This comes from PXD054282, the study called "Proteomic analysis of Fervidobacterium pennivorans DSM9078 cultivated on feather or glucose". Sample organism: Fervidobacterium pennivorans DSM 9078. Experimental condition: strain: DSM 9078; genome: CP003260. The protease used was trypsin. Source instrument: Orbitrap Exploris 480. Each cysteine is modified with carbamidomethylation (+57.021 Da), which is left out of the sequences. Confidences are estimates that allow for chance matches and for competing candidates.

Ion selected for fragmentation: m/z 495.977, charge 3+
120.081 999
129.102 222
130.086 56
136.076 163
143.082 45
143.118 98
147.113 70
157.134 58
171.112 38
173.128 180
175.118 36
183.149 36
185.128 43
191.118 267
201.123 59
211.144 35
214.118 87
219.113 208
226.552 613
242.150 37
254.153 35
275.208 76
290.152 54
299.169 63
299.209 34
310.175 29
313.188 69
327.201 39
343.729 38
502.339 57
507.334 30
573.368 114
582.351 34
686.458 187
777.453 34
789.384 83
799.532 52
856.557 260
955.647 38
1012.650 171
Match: FAAALGVGILANIKK
Estimated probability: 0.99
Modifications: none | Share of listed intensity explained: 71% | Bonds covered: 11 of 14 | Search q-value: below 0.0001 | Specificity: one end was not made by the enzyme
Peak annotations:
mz,ion
147.11,y1
275.21,y2
502.34,y4
573.37,y5
686.46,y6
343.73,y6^2
799.53,y7
856.56,y8
955.65,y9
1012.65,y10
219.11,b2
290.15,b3
129.10,y1-H2O
130.09,y1-NH3
191.12,a2
143.08,AA internal
143.12,LG-CO internal
157.13,AL-CO internal
171.11,LG internal
185.13,AL internal
214.12,AAA internal
242.15,ALG internal
299.17,LAN internal
313.19,AALG internal
327.20,AAAL internal
120.08,immonium F